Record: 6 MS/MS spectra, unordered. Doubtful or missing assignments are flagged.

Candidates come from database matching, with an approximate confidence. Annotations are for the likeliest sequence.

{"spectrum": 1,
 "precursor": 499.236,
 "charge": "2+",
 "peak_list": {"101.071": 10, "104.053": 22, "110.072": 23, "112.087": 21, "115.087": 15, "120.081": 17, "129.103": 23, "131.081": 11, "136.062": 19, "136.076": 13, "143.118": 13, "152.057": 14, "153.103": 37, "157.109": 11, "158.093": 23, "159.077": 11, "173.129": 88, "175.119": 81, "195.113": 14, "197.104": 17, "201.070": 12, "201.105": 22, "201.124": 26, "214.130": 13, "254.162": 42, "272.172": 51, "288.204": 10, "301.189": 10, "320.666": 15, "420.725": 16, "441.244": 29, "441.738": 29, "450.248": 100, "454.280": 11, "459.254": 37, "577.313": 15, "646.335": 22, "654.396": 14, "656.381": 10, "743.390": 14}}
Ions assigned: 104.053: imm M; 112.087: imm R-NH3; 157.109: y1-H2O; 158.093: y1-NH3; 175.119: y1; 254.162: b2; 450.248: prec-H3PO4++; 577.313: y5; 646.335: y6-H3PO4; 743.390: y7-H3PO4
Assignment: RPS[Phospho]LSAMR 75%; or RPSLS[Phospho]AMR 20%

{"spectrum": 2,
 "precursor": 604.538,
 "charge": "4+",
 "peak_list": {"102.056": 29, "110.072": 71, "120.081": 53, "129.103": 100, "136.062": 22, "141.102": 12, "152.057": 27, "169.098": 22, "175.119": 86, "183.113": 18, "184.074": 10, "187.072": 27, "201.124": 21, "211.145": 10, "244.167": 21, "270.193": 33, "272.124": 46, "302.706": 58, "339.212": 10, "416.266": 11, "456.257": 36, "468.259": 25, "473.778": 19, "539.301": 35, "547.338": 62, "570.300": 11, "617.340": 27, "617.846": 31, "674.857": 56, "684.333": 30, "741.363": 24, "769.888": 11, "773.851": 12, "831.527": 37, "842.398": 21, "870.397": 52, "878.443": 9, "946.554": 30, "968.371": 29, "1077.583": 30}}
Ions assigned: 102.056: imm E; 120.081: imm F; 175.119: y1; 183.113: y4+++; 187.072: int(GE); 270.193: b2; 272.124: int(VDG); 339.212: b3-H3PO4; 416.266: y7++; 468.259: b4-H3PO4; 473.778: y8++; 539.301: y9++; 547.338: y4; 617.340: y11++; 617.846: y11++ isotope; 674.857: y12++; 684.333: b6-H3PO4; 741.363: b7-H3PO4; 831.527: y7; 870.397: b8-H3PO4; 946.554: y8; 968.371: b8; 1077.583: y9
Assignment: RIS[Phospho]ETDGEVDGVMDGVKPFKR 90%; or RISET[Phospho]DGEVDGVMDGVKPFKR 5%
Formula: C99H164N29O37PS
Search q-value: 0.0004
Residues whose order the peaks leave open: R1-I2, S3-E8, G11-V12, G15-K17, P18-K20

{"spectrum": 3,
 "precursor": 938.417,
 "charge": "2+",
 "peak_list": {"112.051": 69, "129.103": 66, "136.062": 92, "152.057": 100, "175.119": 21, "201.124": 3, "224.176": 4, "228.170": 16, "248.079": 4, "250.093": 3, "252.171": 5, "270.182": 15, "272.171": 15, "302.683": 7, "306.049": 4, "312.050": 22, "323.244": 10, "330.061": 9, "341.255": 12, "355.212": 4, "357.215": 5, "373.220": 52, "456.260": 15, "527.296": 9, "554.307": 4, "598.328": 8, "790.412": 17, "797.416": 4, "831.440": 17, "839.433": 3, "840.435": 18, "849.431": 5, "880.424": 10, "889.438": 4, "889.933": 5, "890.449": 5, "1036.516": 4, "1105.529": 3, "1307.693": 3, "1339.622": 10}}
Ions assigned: 175.119: y1; 228.170: b2; 323.244: b3-H2O; 341.255: b3; 355.212: y3-H2O; 373.220: y3; 456.260: y4-H3PO4; 527.296: y5-H3PO4; 598.328: y6-H3PO4; 889.438: prec-H3PO4++; 889.933: prec-H3PO4++ isotope
Assignment: VKLS[Phospho]ESGGPSSAAAT[Phospho]PTR 40%; or VKLSES[Phospho]GGPSSAAAT[Phospho]PTR 20%; or VKLSESGGPSS[Phospho]AAAT[Phospho]PTR 15%; or VKLSESGGPS[Phospho]SAAAT[Phospho]PTR 15%

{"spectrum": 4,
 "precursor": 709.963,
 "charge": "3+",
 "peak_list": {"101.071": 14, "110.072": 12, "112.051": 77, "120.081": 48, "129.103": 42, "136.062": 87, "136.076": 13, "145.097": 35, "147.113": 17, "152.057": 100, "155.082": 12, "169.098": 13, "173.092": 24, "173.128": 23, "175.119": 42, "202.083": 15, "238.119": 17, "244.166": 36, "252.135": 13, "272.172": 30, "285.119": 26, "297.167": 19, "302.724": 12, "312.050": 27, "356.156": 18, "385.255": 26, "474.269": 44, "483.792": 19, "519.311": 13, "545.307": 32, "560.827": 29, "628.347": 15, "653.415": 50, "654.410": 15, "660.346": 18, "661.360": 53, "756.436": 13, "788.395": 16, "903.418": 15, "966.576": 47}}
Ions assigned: 120.081: imm F; 145.097: a2; 155.082: b2-H2O; 173.092: b2; 175.119: y1; 356.156: b4-H3PO4; 474.269: y4; 545.307: y5; 788.395: y7; 903.418: y8
Assignment: TANS[Phospho]SRST[Phospho]LFDNEAPTTR 15%; or TANS[Phospho]S[Phospho]RSTLFDNEAPTTR 10%; or TANSS[Phospho]RST[Phospho]LFDNEAPTTR 10%; or TANS[Phospho]SRS[Phospho]TLFDNEAPTTR 10%

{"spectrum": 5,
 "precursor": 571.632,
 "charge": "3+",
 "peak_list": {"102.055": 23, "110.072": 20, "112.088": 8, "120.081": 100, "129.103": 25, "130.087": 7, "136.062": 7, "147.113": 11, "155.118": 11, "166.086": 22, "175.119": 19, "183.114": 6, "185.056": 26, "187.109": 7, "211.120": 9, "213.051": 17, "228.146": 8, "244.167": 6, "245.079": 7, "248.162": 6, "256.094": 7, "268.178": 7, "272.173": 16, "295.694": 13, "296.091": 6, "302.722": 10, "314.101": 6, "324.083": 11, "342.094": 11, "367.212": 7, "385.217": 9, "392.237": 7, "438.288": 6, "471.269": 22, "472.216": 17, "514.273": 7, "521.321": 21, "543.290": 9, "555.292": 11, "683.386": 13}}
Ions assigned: 110.072: imm H; 112.088: imm R-NH3; 129.103: y1-H2O; 130.087: y1-NH3; 147.113: y1; 211.120: b2-NH3; 228.146: b2; 248.162: y2; 367.212: y3-H2O; 385.217: y3; 438.288: b4; 521.321: b5-H3PO4; 683.386: y6
Assignment: ARPIT[Phospho]PTNVAQVHTK 85%; or ARPITPT[Phospho]NVAQVHTK 10%
Formula: C71H122N23O24P
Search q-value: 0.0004
Residues whose order the peaks leave open: A1-R2, P3-I4, T5-V9, A10-V12

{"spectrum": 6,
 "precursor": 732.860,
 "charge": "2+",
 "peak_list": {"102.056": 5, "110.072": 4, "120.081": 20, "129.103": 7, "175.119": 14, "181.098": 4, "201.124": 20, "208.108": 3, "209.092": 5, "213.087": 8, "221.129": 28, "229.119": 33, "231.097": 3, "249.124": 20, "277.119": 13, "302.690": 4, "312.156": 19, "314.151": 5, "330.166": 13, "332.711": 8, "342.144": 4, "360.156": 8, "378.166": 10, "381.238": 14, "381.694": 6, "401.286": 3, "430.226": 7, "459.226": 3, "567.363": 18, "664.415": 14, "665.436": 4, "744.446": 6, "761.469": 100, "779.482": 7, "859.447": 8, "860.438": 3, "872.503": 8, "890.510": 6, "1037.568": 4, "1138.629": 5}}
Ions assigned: 102.056: imm E; 120.081: imm F; 175.119: y1; 201.124: a2; 213.087: int(ET-H2O); 221.129: int(TF-CO); 229.119: b2; 231.097: int(ET); 249.124: int(TF); 277.119: int(FE); 312.156: b3-H2O; 330.166: b3; 332.711: y6-H3PO4++; 360.156: int(ETF-H2O); 378.166: int(ETF); 381.238: y7-H3PO4++; 381.694: y6++; 401.286: y3; 430.226: y7++; 459.226: b4-H2O; 567.363: y5-H3PO4; 664.415: y6-H3PO4; 761.469: y7-H3PO4; 859.447: y7; 890.510: y8-H3PO4; 1037.568: y9-H3PO4; 1138.629: y10-H3PO4
Assignment: VETFEPPPS[Phospho]LLR 99%
Formula: C64H102N15O22P
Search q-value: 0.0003
Residues whose order the peaks leave open: V1-E2, F4-E5, P7-S9

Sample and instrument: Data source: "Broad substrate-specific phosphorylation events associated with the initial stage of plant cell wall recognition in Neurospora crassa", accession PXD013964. Organism(s): Neurospora crassa. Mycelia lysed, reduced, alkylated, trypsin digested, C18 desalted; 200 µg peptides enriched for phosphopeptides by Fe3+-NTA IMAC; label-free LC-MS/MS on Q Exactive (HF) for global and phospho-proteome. Digestion protease: trypsin.